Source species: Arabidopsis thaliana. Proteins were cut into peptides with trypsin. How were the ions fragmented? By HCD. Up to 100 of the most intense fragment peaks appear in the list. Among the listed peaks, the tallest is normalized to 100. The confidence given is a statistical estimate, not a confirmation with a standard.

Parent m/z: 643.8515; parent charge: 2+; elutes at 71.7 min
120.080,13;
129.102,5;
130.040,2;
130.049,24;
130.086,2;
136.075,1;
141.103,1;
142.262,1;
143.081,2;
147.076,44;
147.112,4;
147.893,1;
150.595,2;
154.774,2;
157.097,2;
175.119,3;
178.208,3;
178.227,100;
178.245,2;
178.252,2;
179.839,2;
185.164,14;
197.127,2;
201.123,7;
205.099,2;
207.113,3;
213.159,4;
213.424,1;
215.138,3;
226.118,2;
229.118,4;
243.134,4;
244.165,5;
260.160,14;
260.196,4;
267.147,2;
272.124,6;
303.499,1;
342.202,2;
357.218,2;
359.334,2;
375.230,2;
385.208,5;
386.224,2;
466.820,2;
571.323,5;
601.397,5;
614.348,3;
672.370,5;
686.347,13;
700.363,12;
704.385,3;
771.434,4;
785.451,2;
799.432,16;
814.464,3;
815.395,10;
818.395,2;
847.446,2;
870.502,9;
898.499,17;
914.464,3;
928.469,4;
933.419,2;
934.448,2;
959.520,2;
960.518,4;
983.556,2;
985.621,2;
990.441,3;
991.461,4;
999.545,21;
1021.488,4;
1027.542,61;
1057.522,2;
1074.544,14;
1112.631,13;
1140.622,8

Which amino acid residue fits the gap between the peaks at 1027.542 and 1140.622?
The interval measures 113.080 and matches leucine or isoleucine (L/I), residue mass 113.084.

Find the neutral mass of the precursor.
First m/z − 1.00728, then × 2: 1285.688 Da.

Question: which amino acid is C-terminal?
Glutamine [Q].

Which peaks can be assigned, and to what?
y1 +Q (147.076), y2 +L (260.160), y8 (959.520), y9 +D (1074.544), b2 +LV (213.159), b5 +DSR (571.323), b6 +D (686.347), b7 +I (799.432), b8 +V (898.499), b9 +E (1027.542), b10 +L (1140.622), y1-NH3 (130.049), y2-NH3 (243.134), y9-NH3 (1057.522), a2 (185.164), a7 (771.434), a8 (870.502), a9 (999.545), a10 (1112.631), int. DI-CO (201.123), int. DI (229.118), int. IVE (342.202)

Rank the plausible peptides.
LVDSRDIVELQ
Chance of being right: 99%

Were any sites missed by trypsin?
Yes: after R5 (1 in all).

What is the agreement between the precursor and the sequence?
The theoretical value, m/z 643.8512, yields a relative error of +0.5 ppm.

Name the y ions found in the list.
y1, y2, y8 and y9.

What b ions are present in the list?
b2, b5, b6, b7, b8, b9 and b10.